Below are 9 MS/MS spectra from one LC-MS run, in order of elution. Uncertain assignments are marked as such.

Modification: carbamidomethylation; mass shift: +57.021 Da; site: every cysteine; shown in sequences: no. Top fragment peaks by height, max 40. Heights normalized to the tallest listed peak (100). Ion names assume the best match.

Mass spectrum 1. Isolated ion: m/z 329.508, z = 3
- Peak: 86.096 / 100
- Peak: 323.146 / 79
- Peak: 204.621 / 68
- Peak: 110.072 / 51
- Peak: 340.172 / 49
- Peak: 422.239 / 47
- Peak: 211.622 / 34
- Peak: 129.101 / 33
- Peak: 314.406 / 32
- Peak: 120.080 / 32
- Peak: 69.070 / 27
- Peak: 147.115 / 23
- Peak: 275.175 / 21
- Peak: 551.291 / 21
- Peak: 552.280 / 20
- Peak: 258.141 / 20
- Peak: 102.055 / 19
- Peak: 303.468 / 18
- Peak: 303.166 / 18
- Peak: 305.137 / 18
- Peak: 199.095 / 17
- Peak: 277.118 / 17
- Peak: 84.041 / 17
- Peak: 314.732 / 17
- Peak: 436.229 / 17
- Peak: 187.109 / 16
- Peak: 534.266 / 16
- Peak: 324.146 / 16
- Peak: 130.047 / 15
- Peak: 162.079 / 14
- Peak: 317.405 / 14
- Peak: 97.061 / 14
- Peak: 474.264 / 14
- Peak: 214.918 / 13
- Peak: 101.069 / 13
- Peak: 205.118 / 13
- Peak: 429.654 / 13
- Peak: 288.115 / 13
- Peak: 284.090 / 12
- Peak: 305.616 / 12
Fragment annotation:
| m/z | ion |
|---|---|
| 86.096 | immonium L/I |
| 102.055 | immonium E |
| 110.072 | immonium H |
| 120.080 | immonium F |
| 129.101 | y1-H2O |
| 147.115 | y1 |
| 162.079 | b3²⁺ |
| 211.622 | y3²⁺ |
| 258.141 | y2-NH3 |
| 275.175 | y2 |
| 277.118 | internal-EF |
| 305.137 | b3-H2O |
| 323.146 | b3 |
| 422.239 | y3 |
| 436.229 | b4 |
| 534.266 | y4-NH3 |
| 551.291 | y4 |
Likeliest peptide: HQGIEFQK, 0.85 / anything else, 0.15
Mods: none; Chemical formula: C44H67N13O13; Bonds covered: 5 of 7; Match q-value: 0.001

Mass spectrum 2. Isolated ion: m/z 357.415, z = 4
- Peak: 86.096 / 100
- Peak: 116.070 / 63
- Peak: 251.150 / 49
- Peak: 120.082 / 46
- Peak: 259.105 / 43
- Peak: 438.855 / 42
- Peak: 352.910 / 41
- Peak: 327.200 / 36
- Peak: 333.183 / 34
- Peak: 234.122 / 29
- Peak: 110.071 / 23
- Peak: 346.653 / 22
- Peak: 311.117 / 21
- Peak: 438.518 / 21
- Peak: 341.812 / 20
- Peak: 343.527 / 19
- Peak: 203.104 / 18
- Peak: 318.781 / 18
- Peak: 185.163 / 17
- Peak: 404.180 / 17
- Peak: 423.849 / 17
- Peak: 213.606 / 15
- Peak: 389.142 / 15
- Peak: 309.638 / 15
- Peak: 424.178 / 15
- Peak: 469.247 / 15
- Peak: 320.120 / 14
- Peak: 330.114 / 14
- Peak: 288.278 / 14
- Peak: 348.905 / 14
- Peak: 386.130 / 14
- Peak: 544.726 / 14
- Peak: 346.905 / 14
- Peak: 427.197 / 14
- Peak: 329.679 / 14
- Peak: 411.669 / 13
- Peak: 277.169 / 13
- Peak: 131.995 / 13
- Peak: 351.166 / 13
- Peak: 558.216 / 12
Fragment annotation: none made
Likeliest peptide: no confident match

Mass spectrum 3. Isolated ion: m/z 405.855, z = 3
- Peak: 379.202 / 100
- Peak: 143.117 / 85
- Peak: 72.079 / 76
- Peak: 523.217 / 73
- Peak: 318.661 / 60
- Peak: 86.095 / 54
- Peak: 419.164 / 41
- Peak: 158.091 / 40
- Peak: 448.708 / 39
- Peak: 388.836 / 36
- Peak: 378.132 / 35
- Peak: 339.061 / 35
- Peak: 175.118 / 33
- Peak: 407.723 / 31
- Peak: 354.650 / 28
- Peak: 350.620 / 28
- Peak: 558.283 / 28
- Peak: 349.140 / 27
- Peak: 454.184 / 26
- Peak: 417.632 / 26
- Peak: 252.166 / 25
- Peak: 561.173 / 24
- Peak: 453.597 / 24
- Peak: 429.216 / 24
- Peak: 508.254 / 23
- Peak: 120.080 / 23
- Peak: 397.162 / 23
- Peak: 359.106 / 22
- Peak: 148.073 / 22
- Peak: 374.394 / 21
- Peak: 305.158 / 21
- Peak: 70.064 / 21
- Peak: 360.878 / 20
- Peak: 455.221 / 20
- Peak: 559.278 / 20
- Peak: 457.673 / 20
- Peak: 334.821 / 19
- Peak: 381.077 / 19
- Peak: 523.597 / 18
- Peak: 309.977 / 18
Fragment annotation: none made
Likeliest peptide: no reliable match

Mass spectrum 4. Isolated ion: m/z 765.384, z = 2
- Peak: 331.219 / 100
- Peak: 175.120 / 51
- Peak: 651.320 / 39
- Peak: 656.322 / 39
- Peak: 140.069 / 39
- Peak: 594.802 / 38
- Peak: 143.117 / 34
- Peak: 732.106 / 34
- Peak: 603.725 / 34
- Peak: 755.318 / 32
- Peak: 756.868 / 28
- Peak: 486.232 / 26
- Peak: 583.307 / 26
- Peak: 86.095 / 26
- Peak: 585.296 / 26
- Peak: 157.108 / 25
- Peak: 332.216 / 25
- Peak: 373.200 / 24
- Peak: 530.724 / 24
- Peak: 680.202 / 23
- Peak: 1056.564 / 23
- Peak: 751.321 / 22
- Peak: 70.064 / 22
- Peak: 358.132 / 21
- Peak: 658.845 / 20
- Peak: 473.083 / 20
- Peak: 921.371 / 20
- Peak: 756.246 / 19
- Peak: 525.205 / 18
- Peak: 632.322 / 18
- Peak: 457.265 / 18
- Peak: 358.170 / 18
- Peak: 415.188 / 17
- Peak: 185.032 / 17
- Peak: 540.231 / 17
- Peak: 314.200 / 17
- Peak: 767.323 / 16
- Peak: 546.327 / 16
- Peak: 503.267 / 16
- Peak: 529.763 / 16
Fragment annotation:
| m/z | ion |
|---|---|
| 86.095 | immonium L/I |
| 157.108 | y1-H2O |
| 175.120 | y1 |
| 331.219 | y2 |
| 373.200 | y6²⁺ |
| 486.232 | y4-NH3 |
| 503.267 | y4 |
| 585.296 | b5 |
| 651.320 | y11²⁺ |
| 656.322 | b6 |
| 756.868 | prec-NH3²⁺ |
Likeliest peptide: VENELAELEGDRR, 0.99
Mods: none; Chemical formula: C62H104N20O25; Bonds covered: 7 of 12; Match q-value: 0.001

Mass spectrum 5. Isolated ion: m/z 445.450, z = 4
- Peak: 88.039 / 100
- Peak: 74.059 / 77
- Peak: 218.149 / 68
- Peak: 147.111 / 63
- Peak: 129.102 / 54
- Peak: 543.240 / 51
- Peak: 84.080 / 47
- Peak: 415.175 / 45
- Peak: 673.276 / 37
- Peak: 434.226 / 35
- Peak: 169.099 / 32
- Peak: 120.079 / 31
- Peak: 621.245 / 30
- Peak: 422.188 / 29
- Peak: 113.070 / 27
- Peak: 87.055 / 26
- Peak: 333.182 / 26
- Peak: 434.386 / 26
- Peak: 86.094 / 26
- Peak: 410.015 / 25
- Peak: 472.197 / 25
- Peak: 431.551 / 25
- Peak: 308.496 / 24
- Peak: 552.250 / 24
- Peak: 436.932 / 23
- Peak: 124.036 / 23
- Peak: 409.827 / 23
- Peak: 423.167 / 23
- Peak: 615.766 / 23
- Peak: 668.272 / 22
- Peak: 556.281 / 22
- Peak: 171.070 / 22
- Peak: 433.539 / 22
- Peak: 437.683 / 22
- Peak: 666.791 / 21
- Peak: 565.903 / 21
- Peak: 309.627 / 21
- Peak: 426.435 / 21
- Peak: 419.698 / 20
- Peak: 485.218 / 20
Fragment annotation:
| m/z | ion |
|---|---|
| 74.059 | y1²⁺ |
| 84.080 | immonium K-NH3 |
| 86.094 | immonium L/I |
| 87.055 | a1 |
| 88.039 | immonium D |
| 129.102 | y1-H2O |
| 147.111 | y1 |
| 218.149 | y2 |
| 333.182 | y3 |
| 434.226 | y4 |
| 615.766 | b10²⁺ |
| 673.276 | b11²⁺ |
Likeliest peptide: NDGVHWQIIEDTDAK plus a potassium ion in place of a proton (+37.956 Da), site not determined, 0.40 / anything else, 0.60

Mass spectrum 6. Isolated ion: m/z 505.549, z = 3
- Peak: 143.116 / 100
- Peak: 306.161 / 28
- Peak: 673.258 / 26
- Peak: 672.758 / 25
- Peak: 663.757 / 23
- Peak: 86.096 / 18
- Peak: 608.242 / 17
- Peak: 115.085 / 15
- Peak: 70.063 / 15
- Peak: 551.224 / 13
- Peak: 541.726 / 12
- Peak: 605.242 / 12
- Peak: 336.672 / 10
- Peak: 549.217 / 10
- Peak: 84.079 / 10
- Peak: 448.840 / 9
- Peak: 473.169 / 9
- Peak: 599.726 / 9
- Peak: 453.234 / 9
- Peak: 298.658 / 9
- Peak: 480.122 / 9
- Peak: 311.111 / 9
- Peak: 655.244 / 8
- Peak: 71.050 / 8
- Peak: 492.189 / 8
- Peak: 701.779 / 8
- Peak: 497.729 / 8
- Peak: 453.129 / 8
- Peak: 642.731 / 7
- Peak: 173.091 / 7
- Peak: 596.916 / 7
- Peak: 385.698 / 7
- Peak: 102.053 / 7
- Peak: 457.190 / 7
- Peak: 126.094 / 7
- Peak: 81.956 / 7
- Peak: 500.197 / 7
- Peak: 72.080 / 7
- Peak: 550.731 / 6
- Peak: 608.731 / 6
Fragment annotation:
| m/z | ion |
|---|---|
| 72.080 | immonium V |
| 86.096 | immonium L/I |
| 143.116 | a2 |
| 306.161 | y2 |
| 385.698 | y6²⁺ |
| 541.726 | y8-H2O²⁺ |
| 550.731 | y8²⁺ |
| 599.726 | y9-NH3²⁺ |
| 605.242 | b10²⁺ |
| 608.242 | y9²⁺ |
| 663.757 | y10-H2O²⁺ |
| 672.758 | y10²⁺ |
| 673.258 | y10²⁺ isotope |
Likeliest peptide: GIEDEYVHLDMR + a calcium ion in place of two protons (+37.947 Da) (site open), 0.40 / anything else, 0.60

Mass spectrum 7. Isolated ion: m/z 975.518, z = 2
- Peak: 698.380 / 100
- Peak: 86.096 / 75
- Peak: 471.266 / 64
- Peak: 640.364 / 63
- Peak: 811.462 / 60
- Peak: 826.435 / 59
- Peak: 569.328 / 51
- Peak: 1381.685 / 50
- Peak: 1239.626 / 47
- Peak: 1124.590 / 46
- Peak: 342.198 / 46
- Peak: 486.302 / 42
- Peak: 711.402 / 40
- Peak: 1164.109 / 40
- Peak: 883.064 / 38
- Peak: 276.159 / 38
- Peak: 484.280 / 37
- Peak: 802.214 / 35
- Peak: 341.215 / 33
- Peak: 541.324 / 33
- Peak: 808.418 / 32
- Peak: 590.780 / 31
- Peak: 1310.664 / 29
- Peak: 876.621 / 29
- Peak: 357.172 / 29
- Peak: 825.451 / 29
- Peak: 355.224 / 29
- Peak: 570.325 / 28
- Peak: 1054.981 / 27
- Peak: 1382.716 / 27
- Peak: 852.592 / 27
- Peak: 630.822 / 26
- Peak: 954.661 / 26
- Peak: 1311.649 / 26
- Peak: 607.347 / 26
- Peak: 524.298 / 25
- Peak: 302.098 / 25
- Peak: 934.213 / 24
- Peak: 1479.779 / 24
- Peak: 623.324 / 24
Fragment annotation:
| m/z | ion |
|---|---|
| 86.096 | immonium L/I |
| 342.198 | b3 |
| 486.302 | y4 |
| 569.328 | b5 |
| 640.364 | b6 |
| 698.380 | y6 |
| 711.402 | b7 |
| 808.418 | b8-H2O |
| 811.462 | y7 |
| 826.435 | b8 |
| 1124.590 | y10 |
| 1239.626 | y11 |
| 1310.664 | y12 |
| 1381.685 | y13 |
Likeliest peptide: IVEQVAAN(deam)PTDIPDPITR, 0.90
Mods: deamidation on N8; Chemical formula: C85H140N22O30; Bonds covered: 8 of 17; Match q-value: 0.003

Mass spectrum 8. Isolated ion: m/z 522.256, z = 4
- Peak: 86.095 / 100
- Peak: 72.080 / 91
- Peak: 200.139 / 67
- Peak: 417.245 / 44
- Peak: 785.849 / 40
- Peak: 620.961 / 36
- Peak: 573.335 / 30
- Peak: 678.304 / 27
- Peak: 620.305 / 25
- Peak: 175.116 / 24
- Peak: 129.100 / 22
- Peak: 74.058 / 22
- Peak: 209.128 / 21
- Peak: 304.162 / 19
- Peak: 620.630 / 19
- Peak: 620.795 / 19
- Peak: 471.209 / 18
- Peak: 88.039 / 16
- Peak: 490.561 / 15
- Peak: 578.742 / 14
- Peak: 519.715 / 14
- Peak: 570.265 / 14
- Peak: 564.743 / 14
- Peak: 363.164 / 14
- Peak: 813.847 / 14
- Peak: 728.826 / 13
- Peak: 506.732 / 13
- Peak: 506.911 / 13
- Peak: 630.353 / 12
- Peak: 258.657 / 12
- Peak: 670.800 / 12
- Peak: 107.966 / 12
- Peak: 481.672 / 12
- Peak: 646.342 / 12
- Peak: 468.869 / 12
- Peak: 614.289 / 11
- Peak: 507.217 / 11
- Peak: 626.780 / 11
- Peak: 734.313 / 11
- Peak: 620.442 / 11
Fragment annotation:
| m/z | ion |
|---|---|
| 72.080 | immonium V |
| 86.095 | immonium L/I |
| 88.039 | immonium D |
| 175.116 | y1 |
| 200.139 | a2 |
| 209.128 | y3²⁺ |
| 258.657 | y4²⁺ |
| 304.162 | y2 |
| 417.245 | y3 |
| 564.743 | y10-H2O²⁺ |
| 573.335 | y5 |
| 630.353 | y6 |
Likeliest peptide: NLGLMAAGLVFDDTGGVLER with a potassium ion in place of a proton (+37.956 Da) (unlocalised), 0.40 / anything else, 0.60

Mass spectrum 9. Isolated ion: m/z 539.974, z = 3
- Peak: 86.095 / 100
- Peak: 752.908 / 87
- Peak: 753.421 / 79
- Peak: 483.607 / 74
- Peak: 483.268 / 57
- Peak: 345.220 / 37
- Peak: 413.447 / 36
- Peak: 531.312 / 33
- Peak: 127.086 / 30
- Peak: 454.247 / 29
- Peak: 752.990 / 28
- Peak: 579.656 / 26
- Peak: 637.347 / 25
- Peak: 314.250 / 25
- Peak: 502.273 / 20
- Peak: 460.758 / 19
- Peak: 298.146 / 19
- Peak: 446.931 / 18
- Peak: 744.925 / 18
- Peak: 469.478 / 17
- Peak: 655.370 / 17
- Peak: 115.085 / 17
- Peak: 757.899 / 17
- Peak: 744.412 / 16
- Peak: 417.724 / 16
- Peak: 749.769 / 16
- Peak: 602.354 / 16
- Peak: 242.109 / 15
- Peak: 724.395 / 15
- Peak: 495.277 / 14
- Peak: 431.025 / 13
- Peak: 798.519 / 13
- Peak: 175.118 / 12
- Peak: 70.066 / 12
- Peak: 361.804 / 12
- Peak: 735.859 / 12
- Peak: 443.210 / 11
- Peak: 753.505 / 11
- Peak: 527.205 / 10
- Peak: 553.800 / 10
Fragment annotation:
| m/z | ion |
|---|---|
| 70.066 | immonium P |
| 86.095 | immonium L/I |
| 175.118 | y1 |
| 345.220 | y3 |
| 454.247 | b5-H2O |
| 483.268 | y13³⁺ |
| 483.607 | y13³⁺ isotope |
| 502.273 | y14³⁺ |
| 724.395 | y13²⁺ |
| 752.908 | y14²⁺ |
Likeliest peptide: IGPFGLLVIIPDAVR, carrying a calcium ion in place of two protons (+37.947 Da) at an undetermined site, 0.40 / anything else, 0.60

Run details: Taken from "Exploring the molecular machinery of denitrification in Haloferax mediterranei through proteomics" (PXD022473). The sample comes from Haloferax mediterranei ATCC 33500. Sample conditions: strain: R-4 (ATCC 33500); material: membrane fraction (detergent micelles); genotype: wild type; treatment: anaerobic with 50 mM nitrate (denitrifying); time: 6 days anaerobic incubation; medium: 20% salt water with 0.5% yeast extract; extract: Triton X-100 solubilised membrane proteins; method: reversed-phase peptide LC, positive ESI QTOF, Auto MS/MS. Proteins were proteolysed with trypsin. Fragmentation method: CID.